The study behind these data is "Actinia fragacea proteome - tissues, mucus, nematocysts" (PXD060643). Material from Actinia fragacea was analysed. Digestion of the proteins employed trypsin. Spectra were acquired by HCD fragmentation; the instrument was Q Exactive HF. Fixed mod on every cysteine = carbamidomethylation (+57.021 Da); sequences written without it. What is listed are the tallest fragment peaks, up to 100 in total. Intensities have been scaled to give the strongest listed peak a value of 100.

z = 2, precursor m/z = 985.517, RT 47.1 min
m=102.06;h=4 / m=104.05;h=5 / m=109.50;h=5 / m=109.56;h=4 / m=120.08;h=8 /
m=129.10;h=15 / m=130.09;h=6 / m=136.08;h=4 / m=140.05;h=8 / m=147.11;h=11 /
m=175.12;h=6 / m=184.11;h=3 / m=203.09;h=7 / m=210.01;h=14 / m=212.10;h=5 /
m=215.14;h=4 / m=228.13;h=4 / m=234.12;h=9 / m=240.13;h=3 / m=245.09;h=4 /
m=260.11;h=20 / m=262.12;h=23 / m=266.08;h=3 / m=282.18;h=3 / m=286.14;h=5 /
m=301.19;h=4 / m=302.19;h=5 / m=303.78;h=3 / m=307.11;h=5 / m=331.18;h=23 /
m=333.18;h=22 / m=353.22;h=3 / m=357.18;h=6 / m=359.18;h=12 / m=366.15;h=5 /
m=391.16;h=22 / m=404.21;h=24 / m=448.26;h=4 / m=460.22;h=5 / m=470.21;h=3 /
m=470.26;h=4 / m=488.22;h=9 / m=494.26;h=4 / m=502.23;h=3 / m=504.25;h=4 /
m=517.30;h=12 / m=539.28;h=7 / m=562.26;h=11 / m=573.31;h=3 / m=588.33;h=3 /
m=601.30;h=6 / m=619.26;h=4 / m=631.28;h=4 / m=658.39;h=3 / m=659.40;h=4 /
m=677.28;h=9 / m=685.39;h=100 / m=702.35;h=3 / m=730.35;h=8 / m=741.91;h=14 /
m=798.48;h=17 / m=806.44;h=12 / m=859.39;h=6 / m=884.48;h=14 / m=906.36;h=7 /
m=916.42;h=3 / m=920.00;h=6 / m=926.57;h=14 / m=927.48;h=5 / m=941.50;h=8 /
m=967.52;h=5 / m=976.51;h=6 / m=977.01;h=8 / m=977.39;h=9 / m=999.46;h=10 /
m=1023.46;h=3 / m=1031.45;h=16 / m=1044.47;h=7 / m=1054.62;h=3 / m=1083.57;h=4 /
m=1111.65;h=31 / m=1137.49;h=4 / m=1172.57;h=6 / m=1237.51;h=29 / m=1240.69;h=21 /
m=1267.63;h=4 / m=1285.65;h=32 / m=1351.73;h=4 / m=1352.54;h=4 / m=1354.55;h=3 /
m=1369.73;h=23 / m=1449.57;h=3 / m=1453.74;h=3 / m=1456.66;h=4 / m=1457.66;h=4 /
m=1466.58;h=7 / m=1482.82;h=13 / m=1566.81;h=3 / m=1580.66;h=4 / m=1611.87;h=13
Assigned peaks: -
First choice: not identified
Observed mass: 1969.019 Da